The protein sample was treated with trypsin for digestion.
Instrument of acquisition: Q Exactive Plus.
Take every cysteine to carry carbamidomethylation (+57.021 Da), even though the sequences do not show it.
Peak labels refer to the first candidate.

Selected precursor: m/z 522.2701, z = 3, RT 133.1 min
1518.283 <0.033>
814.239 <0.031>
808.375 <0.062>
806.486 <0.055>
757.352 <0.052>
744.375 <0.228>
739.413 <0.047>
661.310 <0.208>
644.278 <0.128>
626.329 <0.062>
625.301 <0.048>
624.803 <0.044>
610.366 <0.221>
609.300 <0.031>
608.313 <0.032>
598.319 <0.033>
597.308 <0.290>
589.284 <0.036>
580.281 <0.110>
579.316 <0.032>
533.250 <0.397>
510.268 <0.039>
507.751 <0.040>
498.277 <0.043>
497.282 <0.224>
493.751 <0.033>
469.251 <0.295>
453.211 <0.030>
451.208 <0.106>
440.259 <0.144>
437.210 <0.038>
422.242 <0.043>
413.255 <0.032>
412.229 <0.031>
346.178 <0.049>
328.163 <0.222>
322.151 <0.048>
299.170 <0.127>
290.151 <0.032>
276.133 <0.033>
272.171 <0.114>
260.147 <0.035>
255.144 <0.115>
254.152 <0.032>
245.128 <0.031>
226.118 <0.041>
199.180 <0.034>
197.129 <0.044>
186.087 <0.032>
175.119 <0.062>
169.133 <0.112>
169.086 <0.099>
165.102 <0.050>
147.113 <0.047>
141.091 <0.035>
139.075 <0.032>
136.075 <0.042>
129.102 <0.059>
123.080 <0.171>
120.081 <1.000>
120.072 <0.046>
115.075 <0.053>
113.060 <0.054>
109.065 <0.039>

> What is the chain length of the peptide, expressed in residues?
Its length is 14 residues.

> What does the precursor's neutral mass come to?
Applying (m/z − 1.00728) × 3 yields 1563.788 Da.

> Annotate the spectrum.
175.119 is y1 +R | 272.171 is y2 +P | 533.250 is y5 +GGM[+15.9949] | 661.310 is y6 +Q | 808.375 is y7 +F | 186.087 is b2 +QG | 299.170 is b3 +L | 255.144 is y2-NH3 | 412.229 is y4-CH4SO | 469.251 is y5-CH4SO | 597.308 is y6-CH4SO | 644.278 is y6-NH3 | 744.375 is y7-CH4SO | 625.301 is y11-NH3^2 | 626.329 is b6-H2O | 739.413 is b7-H2O | 328.163 is int. PFT-H2O | 346.178 is int. PFT | 120.081 is immonium F

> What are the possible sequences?
QGLPFTIFQGGM[+15.9949]PR
Estimated probability: 99%
Competing matches: n/a